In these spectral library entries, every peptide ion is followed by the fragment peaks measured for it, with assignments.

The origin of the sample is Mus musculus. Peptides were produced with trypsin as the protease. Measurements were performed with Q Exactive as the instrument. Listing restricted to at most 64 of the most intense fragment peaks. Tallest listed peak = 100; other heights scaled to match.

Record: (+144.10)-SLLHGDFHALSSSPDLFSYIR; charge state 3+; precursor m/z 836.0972
110.071/100 = H immonium
120.081/13 = F immonium
136.076/13 = Y immonium
145.109/13 = intact tag
157.134/6 = internal AL-CO
169.134/6
175.119/29 = y1
181.108/5 = internal HA-CO
185.092/6 = internal SP
185.128/7 = internal AL
209.103/11 = internal HA
213.087/17 = internal PD
232.141/17 = b1
245.077/6
257.139/14 = internal FH-CO
271.176/8 = y2-NH3
285.134/14 = internal FH
291.215/18
300.119/6 = internal SPD
310.114/15 = internal HGD
317.230/5 = a2
326.171/13 = internal PDL
345.225/34 = b2
356.171/10 = internal FHA
384.212/39 = b6++
388.268/22
399.187/9
429.188/13
430.315/15 = a3
443.749/12
445.289/6
451.267/6 = y3
457.183/10 = internal HGDF
457.746/9 = b7++
458.309/43 = b3
471.304/13
503.273/13
512.278/76
526.276/39 = b8++
528.220/5
538.299/9 = y4
561.794/20 = b9++
566.246/7
567.373/14 = a4
584.389/14
595.369/18 = b4
652.391/6 = b5
685.368/10 = y5
767.417/60 = b6
798.451/60 = y6
844.468/6
886.491/18 = a7
899.494/14
913.478/9 = y7
914.486/38 = b7
959.492/7
1010.531/30 = y8
1030.528/6
1095.616/10
1097.561/10 = y9
1184.595/15 = y10
1271.627/29 = y11
1384.710/18 = y12
1455.750/13 = y13
Conf.: confident, 99%

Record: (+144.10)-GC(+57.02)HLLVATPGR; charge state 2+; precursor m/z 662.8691
110.071/23 = H immonium
112.087/7 = R-NH3 immonium
136.076/6
145.109/25 = intact tag
149.612/6
149.622/11
149.644/7
155.081/6 = internal PG
158.092/13 = y1-NH3
172.108/16
174.134/13 = a1
175.119/50 = y1
202.129/18 = b1
215.113/7 = y2-NH3
223.155/8 = internal HL-CO
232.141/7 = y2
251.150/15 = internal HL
269.160/7
270.102/6 = internal C(+57.02)H-CO
291.215/28
298.097/11 = internal C(+57.02)H
306.655/11
312.166/75 = y3-NH3
329.193/50 = y3
334.166/37 = a2
355.118/6
362.161/51 = b2
363.198/11 = b5++
386.214/7
386.250/8
404.299/6
408.211/19
411.182/6 = internal C(+57.02)HL
413.212/9 = y4-NH3
430.240/17 = y4
457.250/6
468.202/10
471.225/75 = a3
496.252/11
499.220/100 = b3
501.277/41 = y5
535.230/8
556.321/6
581.280/9
584.309/31 = a4
599.294/21
600.346/60 = y6
612.305/65 = b4
616.270/7
669.404/9
697.395/9 = a5
713.430/84 = y7
725.389/41 = b5
737.360/10
824.459/17 = b6
826.515/59 = y8
866.438/7
895.495/7 = b7
963.573/32 = y9
1123.606/9 = y10
1124.610/10 = y10 isotope
1136.600/8
1180.626/52
1182.567/13
Conf.: confident, 99%

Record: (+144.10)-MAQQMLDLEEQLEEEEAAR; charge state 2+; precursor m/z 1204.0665
101.071/6 = Q immonium
103.325/7
111.444/6
113.449/6
123.383/7
133.956/8
134.806/9
138.055/23
144.073/8
145.108/27 = intact tag
145.114/20
149.730/8
158.092/11 = y1-NH3
175.119/43 = y1
193.339/9
194.135/10
234.684/10
240.097/10
241.081/21 = internal EE-H2O
243.134/11 = internal LE
246.156/11 = y2
248.156/14 = a1
255.571/11
259.093/13 = internal EE
276.149/35 = b1
291.215/19
317.192/23 = y3
347.186/16 = b2
364.215/13
372.178/10 = internal LEE
430.760/10
446.236/33 = y4
447.249/28 = a3
459.170/22 = internal EEEA
460.002/10
475.245/74 = b3
492.273/27
513.912/11
575.275/16 = y5
575.318/14
603.304/100 = b4
702.350/11
704.323/23 = y6
734.347/31 = b5
760.756/12
781.211/11
829.414/16 = b6-H2O
890.915/12
946.456/17 = y8
959.447/13
962.456/32 = b7
1121.510/11
1183.568/14
1445.675/30 = y12
1508.588/13
1805.825/14
Conf.: confident, 99%

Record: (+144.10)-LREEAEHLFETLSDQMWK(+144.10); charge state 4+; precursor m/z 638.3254
101.071/3 = Q immonium
104.053/7 = M immonium
110.071/14 = H immonium
120.081/9 = F immonium
133.061/3
145.109/3 = intact tag
159.092/16 = W immonium
167.082/4
187.144/4
203.066/7 = internal SD
230.638/11 = y2-NH3++
233.165/3
244.093/5 = internal DQ
277.118/4 = internal FE
291.215/56 = y1
331.125/3 = internal SDQ
359.695/4
360.155/5 = internal FET-H2O
378.166/4 = internal FET
414.564/4
436.733/9 = b6++
460.268/8 = y2-NH3
466.909/10 = b10+++
475.291/3
477.294/85 = y2
491.266/29
494.589/14
496.258/3 = b7-H2O++
496.752/4 = b7-NH3++
500.592/8 = b11+++
504.262/3
504.763/5
505.263/100 = b7++
547.808/8
561.302/4
561.805/49 = b8++
593.828/3
608.335/27 = y3
621.342/6
635.339/18 = b9++
672.380/4 = b4
685.864/4
699.861/35 = b10++
719.367/18 = y4-NH3
728.374/6
732.872/3
736.392/6 = y4
741.379/45 = b11-H2O++
743.419/4 = b5
750.385/15 = b11++
797.923/3 = b12-H2O++
806.926/3 = b12++
819.397/4
841.438/4 = b13-H2O++
844.465/4 = a6
851.423/4 = y5
872.460/33 = b6
898.951/3 = b14-H2O++
907.956/8 = b14++
932.481/3
938.453/5 = y6
1009.519/17 = b7
1094.608/5 = a8
1122.603/9 = b8
Conf.: confident, 99%